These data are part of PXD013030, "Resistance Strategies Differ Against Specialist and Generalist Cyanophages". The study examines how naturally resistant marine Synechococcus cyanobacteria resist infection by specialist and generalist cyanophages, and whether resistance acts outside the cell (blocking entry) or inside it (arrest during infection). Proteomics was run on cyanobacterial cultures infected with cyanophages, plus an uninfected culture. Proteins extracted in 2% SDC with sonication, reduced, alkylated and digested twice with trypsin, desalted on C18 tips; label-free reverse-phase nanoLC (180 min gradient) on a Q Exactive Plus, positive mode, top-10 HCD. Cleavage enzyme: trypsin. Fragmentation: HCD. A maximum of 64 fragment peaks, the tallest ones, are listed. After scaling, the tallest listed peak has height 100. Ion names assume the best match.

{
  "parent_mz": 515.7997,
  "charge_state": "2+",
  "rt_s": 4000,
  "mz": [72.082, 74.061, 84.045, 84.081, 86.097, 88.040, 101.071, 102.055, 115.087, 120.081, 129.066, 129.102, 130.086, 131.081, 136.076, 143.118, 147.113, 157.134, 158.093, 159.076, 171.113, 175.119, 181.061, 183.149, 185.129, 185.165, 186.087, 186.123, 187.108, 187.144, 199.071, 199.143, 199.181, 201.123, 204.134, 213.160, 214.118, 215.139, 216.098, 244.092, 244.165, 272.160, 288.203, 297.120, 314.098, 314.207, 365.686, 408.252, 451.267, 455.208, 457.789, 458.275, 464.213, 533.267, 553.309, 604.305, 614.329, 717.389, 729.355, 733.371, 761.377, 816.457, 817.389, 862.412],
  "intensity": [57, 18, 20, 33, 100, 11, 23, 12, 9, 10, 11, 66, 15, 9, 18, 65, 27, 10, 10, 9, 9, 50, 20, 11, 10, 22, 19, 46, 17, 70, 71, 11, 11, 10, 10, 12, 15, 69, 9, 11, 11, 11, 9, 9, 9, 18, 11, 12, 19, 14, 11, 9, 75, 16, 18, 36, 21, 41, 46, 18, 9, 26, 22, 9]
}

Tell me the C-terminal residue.
Lysine (K)

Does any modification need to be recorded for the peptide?
The answer is no.

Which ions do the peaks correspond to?
147.113 (y1 +K), 204.134 (y2 +G), 533.267 (y6), 604.305 (y7 +A), 717.389 (y8 +I), 816.457 (y9 +V), 215.139 (b2 +TL), 314.207 (b3 +V), 129.102 (y1-H2O), 130.086 (y1-NH3), 186.123 (y2-H2O), 187.108 (y2-NH3), 74.061 (a1), 187.144 (a2), 216.098 (int ASG), 272.160 (int IAS), 72.082 (Imm-V), 84.081 (Imm-K-NH3), 86.097 (Imm-L/I)

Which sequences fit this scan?
TLVIASGNAGK (confidence 0.99)

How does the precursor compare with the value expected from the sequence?
m/z calculated: 515.7982. Resulting error: +2.9 ppm.

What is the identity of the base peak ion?
Peak at m/z 86.097, assigned Imm-L/I: the immonium ion of leucine or isoleucine.

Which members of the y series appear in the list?
y1, y2, y6, y7, y8 and y9.